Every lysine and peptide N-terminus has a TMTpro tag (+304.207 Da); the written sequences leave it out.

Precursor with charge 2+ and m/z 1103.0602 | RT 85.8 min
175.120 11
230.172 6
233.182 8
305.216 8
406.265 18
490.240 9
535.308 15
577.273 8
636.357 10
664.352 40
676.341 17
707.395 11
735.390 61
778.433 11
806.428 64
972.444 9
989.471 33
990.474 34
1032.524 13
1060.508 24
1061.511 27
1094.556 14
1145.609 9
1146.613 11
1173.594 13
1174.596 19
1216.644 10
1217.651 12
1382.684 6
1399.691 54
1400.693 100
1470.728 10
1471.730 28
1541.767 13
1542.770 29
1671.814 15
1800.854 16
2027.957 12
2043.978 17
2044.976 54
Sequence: TEEAAPEIAPSEVSGGGGSR
Match confidence: 0.99
Theoretical neutral mass: 2204.0882 Da
Share of listed intensity explained: 63%
Cleavages seen: 12 of 19
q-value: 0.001
Protein: Contactin-3 (Cntn3, Q07409)
Protein positions: 695-714
Protein's organism: Mus musculus
Observed mass: 2204.106 Da
Residues whose order the peaks leave open: P6-E7, P10-E12, G15-S19
Fragment matches:
175.12,y1
490.24,y6
577.27,y7
676.34,y8
989.47,y11
1060.51,y12
1173.59,y13
1399.69,y15
1470.73,y16
1541.77,y17
406.27,b1
535.31,b2
664.35,b3
735.39,b4
806.43,b5
1032.52,b7
1145.61,b8
1216.64,b9
972.44,y11-NH3
636.36,a3
707.40,a4
778.43,a5
305.22,intact tag
990.47,y11 13C
1061.51,y12 13C
1146.61,b8 13C
1217.65,b9 13C

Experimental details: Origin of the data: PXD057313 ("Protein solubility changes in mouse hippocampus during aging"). Origin (species): Mus musculus. Enzyme used for proteolysis: trypsin. These are HCD spectra acquired on Orbitrap Exploris 480.